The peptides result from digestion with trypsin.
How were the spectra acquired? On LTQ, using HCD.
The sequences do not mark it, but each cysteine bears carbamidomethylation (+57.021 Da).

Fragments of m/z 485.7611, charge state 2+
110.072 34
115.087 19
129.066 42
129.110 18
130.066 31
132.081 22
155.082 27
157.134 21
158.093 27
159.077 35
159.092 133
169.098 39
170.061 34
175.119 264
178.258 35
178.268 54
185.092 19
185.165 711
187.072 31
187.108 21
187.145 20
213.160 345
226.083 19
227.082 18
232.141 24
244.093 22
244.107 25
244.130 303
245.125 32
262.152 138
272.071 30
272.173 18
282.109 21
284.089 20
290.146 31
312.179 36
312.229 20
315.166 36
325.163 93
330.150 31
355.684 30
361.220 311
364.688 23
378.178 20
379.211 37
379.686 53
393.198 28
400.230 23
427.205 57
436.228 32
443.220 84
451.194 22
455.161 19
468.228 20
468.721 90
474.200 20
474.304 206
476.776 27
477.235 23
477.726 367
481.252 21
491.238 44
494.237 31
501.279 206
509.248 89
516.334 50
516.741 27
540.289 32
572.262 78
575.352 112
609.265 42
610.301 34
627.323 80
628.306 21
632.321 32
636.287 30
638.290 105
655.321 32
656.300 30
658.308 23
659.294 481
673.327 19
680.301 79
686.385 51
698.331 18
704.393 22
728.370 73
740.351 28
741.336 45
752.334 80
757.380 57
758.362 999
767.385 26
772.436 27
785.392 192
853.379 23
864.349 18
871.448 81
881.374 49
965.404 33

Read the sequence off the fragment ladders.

Precursor m/z = 485.7611, charge = 2+, neutral mass = 969.508 Da.

The y ladder begins at 19.018 (water plus a proton) and is read from the C-terminus:
y1 175.119: +156.101 = R
y2 312.179: +137.060 = H
y3 443.220: +131.041 = M
y4 572.262: +129.042 = a gap consistent with E
y5 659.294: +87.032 = S
y6 758.362: +99.068 = V
y7 871.448: +113.086 = L/I
Spacing between the final y ion and MH+: 99.07 = V

Take a proton (1.007) as the start and read the b series from the N-terminus:
b2 213.160: +212.153 = a gap that could be L/I + V
b3 312.229: +99.069 = V

What the steps support is VLVS{129.042}MHR; they leave the rest open. Mass does not tell L from I, so L stands for either.

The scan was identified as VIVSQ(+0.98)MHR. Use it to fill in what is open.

129.042: Q(+0.98), 129.043 by calculation
The whole peptide comes to 969.507 Da, against 969.508 measured.

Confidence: almost certain
Assigned peaks:
imm. H	110.072
y1-NH3	158.093
internal VS-H2O	169.098
y1	175.119
a2	185.165
internal VS	187.108
b2	213.160
y2	312.179
b3	312.229
y5++	330.150
y6++	379.686
y7++	436.228
y3	443.220
y4	572.262
y5	659.294
y6-H2O	740.351
y6-NH3	741.336
y6	758.362
y7	871.448